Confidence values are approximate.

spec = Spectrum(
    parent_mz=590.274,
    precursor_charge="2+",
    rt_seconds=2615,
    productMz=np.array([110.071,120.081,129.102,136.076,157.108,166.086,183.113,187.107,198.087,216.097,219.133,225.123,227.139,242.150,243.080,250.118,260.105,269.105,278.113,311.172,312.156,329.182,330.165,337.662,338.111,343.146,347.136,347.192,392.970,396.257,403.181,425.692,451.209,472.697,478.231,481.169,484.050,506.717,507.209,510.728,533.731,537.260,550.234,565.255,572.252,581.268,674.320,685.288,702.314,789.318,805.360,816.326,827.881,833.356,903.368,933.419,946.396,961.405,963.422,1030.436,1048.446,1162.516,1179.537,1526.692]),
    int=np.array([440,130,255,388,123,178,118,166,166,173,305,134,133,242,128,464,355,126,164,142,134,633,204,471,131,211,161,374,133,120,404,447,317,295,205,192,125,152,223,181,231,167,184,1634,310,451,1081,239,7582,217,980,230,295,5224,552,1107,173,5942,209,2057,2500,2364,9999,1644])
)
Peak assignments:
1179.537: precursor
702.314: b5
961.405: b7
833.356: b6
1048.446: b8
1030.436: b8-H2O
565.255: b4
933.419: a7
674.320: a5
805.360: a6
329.182: y3-H2O
581.268: precursor-H2O 2+
110.071: immonium H
136.076: immonium Y
347.192: y3
260.105: internal-MQ
451.209: b3
219.133: y2
472.697: b7-NH3 2+
685.288: b5-NH3
816.326: b6-NH3
343.146: b5-NH3 2+
478.231: y4
330.165: y3-NH3
216.097: internal-QS
537.260: a4
198.087: internal-QS-H2O
347.136: internal-MQS
269.105: internal-HM
Leading candidate: RYMNHMQSL
Confidence: 0.99
Also possible: none
Modified residues: none
Chemical formula: C49H78N16O14S2
Theoretical neutral mass: 1178.5325 Da
From protein: E3 ubiquitin-protein ligase ARIH1 (ARIH1, Q9Y4X5)
Position in protein: 420-428
Species: Homo sapiens
Residues whose order the peaks leave open: R1-M3

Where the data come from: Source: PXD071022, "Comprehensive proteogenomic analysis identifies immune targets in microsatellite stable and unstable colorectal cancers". The biological material was derived from Homo sapiens. Sample details: material: primary tumor tissue (colon); clinical group: mucinous adenocarcinoma; extract: HLA class I peptides (W6/32 immunoprecipitation). Was there a digestion step? No, the peptides were measured without protease treatment. Spectrometer: Orbitrap Ascend.